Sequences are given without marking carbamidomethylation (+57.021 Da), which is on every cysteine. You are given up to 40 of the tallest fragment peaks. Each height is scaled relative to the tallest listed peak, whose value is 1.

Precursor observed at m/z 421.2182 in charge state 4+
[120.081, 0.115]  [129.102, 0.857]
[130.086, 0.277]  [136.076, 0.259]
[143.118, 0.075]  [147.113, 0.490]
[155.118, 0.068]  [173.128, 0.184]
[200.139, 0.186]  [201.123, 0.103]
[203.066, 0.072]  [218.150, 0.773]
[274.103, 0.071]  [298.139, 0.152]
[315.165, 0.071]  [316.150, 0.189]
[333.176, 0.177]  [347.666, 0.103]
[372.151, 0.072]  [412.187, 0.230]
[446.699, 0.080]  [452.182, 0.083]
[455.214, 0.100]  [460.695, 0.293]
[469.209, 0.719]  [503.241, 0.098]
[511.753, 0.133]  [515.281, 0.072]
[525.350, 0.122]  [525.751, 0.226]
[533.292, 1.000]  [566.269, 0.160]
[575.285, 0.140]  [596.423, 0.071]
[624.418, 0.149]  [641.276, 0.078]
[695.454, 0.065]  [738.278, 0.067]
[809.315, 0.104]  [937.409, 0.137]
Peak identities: 147.113 (y1) | 218.150 (y2) | 333.176 (y3) | 533.292 (y5) | 200.139 (b2) | 315.165 (b3) | 566.269 (b5) | 347.666 (b6^2) | 412.187 (b7^2) | 937.409 (b8) | 469.209 (b8^2) | 525.751 (b9^2) | 575.285 (b10^2) | 129.102 (y1-H2O) | 130.086 (y1-NH3) | 201.123 (y2-NH3) | 316.150 (y3-NH3) | 515.281 (y5-H2O) | 298.139 (b3-NH3) | 460.695 (b8-NH3^2) | 203.066 (internal SD) | 274.103 (internal SDA) | 372.151 (internal QEN)
Best candidate: KADNHQENLVLSDAK [0.99]
Modifications: none
Chemical formula: C70H116N22O26
Calculated mass: 1680.8431 Da
Error: +0.3 ppm
Explained intensity: 78%
Bonds covered: 11 of 14
Taxon: Sparus aurata
Neutral mass: 1680.844 Da

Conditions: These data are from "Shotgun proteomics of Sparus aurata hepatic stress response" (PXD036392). The sample originates from Sparus aurata. Sample conditions: material: liver; trial: overcrowding; time: 54 days. Peptides were generated by digestion with trypsin. Which instrument? Q Exactive.